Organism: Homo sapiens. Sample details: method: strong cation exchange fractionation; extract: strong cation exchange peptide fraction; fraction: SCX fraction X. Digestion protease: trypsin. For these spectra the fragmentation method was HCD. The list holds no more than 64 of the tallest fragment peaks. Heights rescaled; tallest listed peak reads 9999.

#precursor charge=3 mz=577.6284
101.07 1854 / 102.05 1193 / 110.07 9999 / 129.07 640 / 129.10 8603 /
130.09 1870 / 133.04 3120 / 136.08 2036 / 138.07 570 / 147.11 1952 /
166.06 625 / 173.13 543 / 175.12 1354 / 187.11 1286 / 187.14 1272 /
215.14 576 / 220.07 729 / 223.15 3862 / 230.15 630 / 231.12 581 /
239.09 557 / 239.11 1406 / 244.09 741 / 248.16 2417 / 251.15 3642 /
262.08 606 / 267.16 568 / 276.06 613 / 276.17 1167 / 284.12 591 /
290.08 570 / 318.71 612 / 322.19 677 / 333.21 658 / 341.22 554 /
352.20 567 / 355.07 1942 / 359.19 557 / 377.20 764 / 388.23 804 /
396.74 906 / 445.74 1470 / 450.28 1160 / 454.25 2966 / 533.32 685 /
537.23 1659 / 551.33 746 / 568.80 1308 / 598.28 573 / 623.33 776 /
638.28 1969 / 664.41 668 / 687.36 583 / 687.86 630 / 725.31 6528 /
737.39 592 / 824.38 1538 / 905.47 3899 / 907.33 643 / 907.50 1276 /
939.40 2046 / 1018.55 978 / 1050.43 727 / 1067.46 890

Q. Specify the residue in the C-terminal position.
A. Residue: lysine (K).

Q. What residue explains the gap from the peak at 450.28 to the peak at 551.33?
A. It works out to 101.05, which fits threonine (T) (residue mass 101.05).

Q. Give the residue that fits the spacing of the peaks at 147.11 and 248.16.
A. A gap of 101.05 fits threonine (T), residue mass 101.05.

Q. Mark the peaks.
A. y1+ +K (147.11), y2+ +T (248.16), y3+ +E (377.20), y4+ +C[Carbamidomethyl] (537.23), y5+ +T (638.28), y6+ +S (725.31), y7+ +V (824.38), y8+ +D (939.40), y9+ +Q (1067.46), b4+ (450.28), b5+ +T (551.33), b5++ (276.17), b6+ +L (664.41), b7++ +Q (396.74), b8+ +D (907.50), b8++ (454.25), y1-H2O+ (129.10), y1-NH3+ (130.09), y2-H2O+ (230.15), y3-H2O+ (359.19), y9-NH3+ (1050.43), b5-H2O+ (533.32), b5-H2O++ (267.16), b7-NH3++ (388.23), b8-NH3++ (445.74), internal-VS (187.11), internal-TL-CO (187.14), internal-TL (215.14), internal-IH-CO (223.15), internal-HT (239.11), internal-QD (244.09), internal-IH (251.15), internal-TC[Carbamidomethyl] (262.08), internal-C[Carbamidomethyl]E (290.08), internal-AIH (322.19), internal-IHT (352.20), imm. Q (101.07), imm. E (102.05), imm. H (110.07), imm. C(cam) (133.04)

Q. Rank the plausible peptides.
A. KAIHTLQDVSTC[Carbamidomethyl]ETK
Est. probability: 0.99
Lower-ranked matches: nothing close

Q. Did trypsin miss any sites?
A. The chain stayed uncut after K1, which makes 1.

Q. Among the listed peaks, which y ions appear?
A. y1, y2, y3, y4, y5, y6, y7, y8 and y9.

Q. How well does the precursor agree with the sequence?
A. The calculated m/z comes out at 577.6296, for an error of -2.0 ppm.

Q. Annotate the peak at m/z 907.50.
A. m/z: 907.50 | Ion: b8+ | Description: the first 8 residues (KAIHTLQD), charge 1+